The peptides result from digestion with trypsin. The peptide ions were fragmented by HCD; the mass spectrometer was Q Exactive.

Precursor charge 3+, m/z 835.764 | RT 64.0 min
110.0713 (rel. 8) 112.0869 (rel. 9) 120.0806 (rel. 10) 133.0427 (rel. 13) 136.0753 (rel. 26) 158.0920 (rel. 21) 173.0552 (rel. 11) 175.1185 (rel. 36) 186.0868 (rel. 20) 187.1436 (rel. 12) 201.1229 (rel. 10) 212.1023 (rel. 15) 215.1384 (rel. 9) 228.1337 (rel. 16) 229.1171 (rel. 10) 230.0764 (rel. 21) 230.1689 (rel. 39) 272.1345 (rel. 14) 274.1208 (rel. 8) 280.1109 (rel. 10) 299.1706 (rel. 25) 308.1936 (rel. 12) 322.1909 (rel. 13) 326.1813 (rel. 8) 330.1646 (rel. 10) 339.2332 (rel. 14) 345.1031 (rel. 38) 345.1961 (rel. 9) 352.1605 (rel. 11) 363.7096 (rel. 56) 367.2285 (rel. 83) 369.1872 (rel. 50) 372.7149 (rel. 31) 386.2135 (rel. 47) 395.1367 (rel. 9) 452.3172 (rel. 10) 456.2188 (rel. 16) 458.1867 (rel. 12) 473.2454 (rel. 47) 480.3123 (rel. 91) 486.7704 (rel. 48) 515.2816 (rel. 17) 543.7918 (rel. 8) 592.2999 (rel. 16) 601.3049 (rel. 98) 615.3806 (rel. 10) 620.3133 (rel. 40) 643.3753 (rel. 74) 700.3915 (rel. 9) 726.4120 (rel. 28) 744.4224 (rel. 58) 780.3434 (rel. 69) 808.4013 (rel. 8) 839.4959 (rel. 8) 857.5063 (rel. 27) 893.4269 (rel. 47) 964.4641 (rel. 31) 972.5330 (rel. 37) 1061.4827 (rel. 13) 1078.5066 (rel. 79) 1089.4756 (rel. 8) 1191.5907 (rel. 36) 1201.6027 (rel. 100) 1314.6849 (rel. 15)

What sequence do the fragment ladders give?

With m/z 835.764 and charge 3+, the precursor has a neutral mass of 2504.270 Da.

Beginning at water plus a proton (19.018), read the y ions from the C-terminus:
y1 175.1185: +156.1007 = R
y3 386.2135: +211.0950 = a gap that may be N + P (this step gives no order)
y4 473.2454: +87.0319 = S
y5 620.3133: +147.0679 = F
y6 780.3434: +160.0301 = C(+57.02)
y7 893.4269: +113.0835 = L/I
y8 964.4641: +71.0372 = A
y9 1078.5066: +114.0425 = N
y10 1191.5907: +113.0841 = L/I
Spacing between the final y ion and MH+: 1313.69 = a gap, left open

b series from the N-terminal end, starting value H+ (1.007):
b1 367.2285: +366.2212 = H with the terminal +229.16
b2 480.3123: +113.0838 = L/I
b3 643.3753: +163.0630 = Y
b4 744.4224: +101.0471 = T
b5 857.5063: +113.0839 = L/I
b6 972.5330: +115.0267 = D
b 1201.6027: +229.0697 = a gap that may be D + N (this step gives no order)
b 1314.6849: +113.0822 = L/I

What the steps support is [TMT6plex]-HLYTLD[229.0697]LLNALC[Carbamidomethyl]FS[211.0950]R; they leave the rest open. Leu and Ile weigh the same, so both are written L.

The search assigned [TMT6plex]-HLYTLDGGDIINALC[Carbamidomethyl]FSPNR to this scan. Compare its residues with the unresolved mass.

- GGD: calculated 229.070, observed 229.0697
- PN: calculated 211.096, observed 211.0950
The whole peptide comes to 2504.268 Da, against 2504.270 measured.

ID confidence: high
Annotated peaks: y1+ 175.12 | y3+ 386.21 | y4+ 473.25 | y5+ 620.31 | y6+ 780.34 | y7+ 893.43 | y8+ 964.46 | y9+ 1078.51 | y10+ 1191.59 | b1+ 367.23 | b2+ 480.31 | b3+ 643.38 | b3++ 322.19 | b4+ 744.42 | b4++ 372.71 | b5+ 857.51 | b6+ 972.53 | b6++ 486.77 | b7++ 515.28 | b8++ 543.79 | b9+ 1201.60 | b9++ 601.30 | b10+ 1314.68 | y1-NH3+ 158.09 | y2-NH3+ 272.13 | y3-NH3+ 369.19 | y4-NH3+ 456.22 | y9-NH3+ 1061.48 | b4-H2O+ 726.41 | b4-H2O++ 363.71 | b5-H2O+ 839.50 | b9-H2O++ 592.30 | a1+ 339.23 | a2+ 452.32 | a3+ 615.38 | int(DG) 173.06 | int(NA) 186.09 | int(TL-CO) 187.14 | int(LD-CO) 201.12 | int(PN) 212.10 | int(TL) 215.14 | int(IN) 228.13 | int(LD) 229.12 | int(DGG) 230.08 | int(LC[Carbamidomethyl]) 274.12 | int(INA) 299.17 | int(TLD) 330.16 | int(DGGD) 345.10 | int(C[Carbamidomethyl]FS) 395.14 | imm H 110.07 | imm R-NH3 112.09 | imm F 120.08 | imm C(cam) 133.04 | imm Y 136.08 | whole tag 230.17